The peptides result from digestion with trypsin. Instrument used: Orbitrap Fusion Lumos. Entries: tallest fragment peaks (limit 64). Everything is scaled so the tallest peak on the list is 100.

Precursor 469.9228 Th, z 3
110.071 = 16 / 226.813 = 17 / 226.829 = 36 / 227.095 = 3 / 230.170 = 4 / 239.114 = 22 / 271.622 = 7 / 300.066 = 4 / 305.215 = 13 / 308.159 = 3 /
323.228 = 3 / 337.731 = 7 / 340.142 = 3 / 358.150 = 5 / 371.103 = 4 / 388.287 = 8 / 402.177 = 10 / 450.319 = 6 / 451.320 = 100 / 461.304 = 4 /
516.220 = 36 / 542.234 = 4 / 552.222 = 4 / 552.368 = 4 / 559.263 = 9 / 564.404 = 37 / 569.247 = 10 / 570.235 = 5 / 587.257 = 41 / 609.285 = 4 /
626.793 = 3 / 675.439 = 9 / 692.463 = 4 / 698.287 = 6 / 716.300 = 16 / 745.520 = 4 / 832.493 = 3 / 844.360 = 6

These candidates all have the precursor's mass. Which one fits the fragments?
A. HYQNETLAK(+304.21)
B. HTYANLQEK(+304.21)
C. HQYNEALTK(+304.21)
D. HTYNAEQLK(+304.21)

Candidate D. Matched ions (b and y): 1 for A, 4 for B, 2 for C and 9 for D.

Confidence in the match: 99%
Assigned peaks: 110.071 = imm(H), 239.114 = b2, 305.215 = cleaved tag, 402.177 = b3, 451.320 = y1, 516.220 = b4, 559.263 = a5, 564.404 = y2, 569.247 = b5-H2O, 570.235 = b5-NH3, 587.257 = b5, 675.439 = y3-NH3, 692.463 = y3, 698.287 = b6-H2O, 716.300 = b6, 844.360 = b7